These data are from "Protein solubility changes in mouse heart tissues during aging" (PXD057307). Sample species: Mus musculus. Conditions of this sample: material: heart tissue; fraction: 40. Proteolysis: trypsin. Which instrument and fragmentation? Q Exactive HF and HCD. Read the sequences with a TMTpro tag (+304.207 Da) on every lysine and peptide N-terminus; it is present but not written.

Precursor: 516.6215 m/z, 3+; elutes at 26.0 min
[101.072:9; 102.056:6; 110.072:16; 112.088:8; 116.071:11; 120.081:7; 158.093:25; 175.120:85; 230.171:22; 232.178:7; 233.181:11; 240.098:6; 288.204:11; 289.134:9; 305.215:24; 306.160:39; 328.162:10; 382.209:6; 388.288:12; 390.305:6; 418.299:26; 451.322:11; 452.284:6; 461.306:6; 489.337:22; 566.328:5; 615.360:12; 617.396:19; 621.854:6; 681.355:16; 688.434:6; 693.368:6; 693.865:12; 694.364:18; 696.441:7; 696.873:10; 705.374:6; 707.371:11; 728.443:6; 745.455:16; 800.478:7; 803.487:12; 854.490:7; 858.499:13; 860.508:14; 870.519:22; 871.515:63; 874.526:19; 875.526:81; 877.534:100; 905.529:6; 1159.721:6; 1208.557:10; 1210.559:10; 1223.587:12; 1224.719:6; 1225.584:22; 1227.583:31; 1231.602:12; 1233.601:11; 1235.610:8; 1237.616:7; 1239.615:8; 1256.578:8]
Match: FNDKEMR, 95%
Modified residues: only the fixed ones
Precursor mass error: +0.2 ppm
Cleavages seen: 5 of 6
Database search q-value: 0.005
Protein match: 1-acyl-sn-glycerol-3-phosphate acyltransferase epsilon (Agpat5, Q9D1E8)
Location: 147-153
Annotation:
Imm-E	102.056
Imm-R-NH3	112.088
Imm-F	120.081
y1-NH3	158.093
y1	175.120
y2-NH3	289.134
tag ion	305.215
y2	306.160
b1	452.284
b2	566.328
b5²⁺	621.854
b3	681.355